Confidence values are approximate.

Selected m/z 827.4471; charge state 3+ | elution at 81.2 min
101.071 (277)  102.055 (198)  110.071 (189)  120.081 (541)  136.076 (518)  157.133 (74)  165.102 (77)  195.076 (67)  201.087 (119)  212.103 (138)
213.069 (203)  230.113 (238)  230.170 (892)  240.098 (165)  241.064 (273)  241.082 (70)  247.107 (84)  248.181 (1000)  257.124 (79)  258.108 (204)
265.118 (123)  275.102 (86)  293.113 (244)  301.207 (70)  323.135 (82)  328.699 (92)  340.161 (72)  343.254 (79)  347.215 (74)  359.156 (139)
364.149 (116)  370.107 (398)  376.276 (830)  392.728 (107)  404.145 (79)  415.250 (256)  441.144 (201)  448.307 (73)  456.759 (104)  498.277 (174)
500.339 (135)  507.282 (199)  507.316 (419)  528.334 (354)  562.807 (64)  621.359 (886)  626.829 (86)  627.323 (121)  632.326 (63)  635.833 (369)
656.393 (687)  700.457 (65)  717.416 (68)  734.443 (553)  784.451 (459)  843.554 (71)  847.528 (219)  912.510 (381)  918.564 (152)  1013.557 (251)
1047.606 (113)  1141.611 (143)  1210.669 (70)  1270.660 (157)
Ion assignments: intact tag at 230.170; y3 at 621.359; y1 at 376.276; b4 at 656.393; y4 at 734.443; imm Y at 136.076; b5 at 784.451; y2 at 507.316; b6 at 912.510; b3 at 528.334; imm Q at 101.071; b2 at 415.250; b7 at 1013.557; internal EY at 293.113; internal QT at 230.113; y5 at 847.528; internal QE at 258.108; imm E at 102.055; internal QE-H2O at 240.098; b9 at 1270.660; y6 at 918.564; b8 at 1141.611; internal TQE at 359.156; internal QT-H2O at 212.103; a3 at 500.339; internal EY-CO at 265.118; internal EA at 201.087; internal YEA at 364.149; y7 at 1047.606; internal EY-H2O at 275.102; internal QQ at 257.124; b1 at 301.207; y8 at 1210.669; y4-NH3 at 717.416
Suggested sequence: [+229.1629]-ANIQQQTQEYEALLNMK[+229.1629]
ID confidence: 0.99
Modified residues: a TMT 6/10/11-plex tag on the N-terminus and a TMT 6/10/11-plex tag on K17
Formula: C102[13C]8H180N26[15N]2O34S
Monoisotopic mass: 2479.3147 Da
Precursor mass error: +1.9 ppm
Share of listed intensity explained: 65%
Bond coverage: 16 of 16
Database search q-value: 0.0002
Protein match: Keratin 18b (LOC100696071, I3KTF3)
Residues: 362-378
Species: Oreochromis niloticus
Neutral mass: 2479.319 Da
Residues whose order the peaks leave open: none

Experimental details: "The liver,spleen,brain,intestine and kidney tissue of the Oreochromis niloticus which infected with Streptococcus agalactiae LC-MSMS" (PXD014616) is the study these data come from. Taxonomy: Oreochromis niloticus niloticus. The sample: fraction: 10. Proteolysis: trypsin. Recorded with HCD fragmentation (instrument: Q Exactive).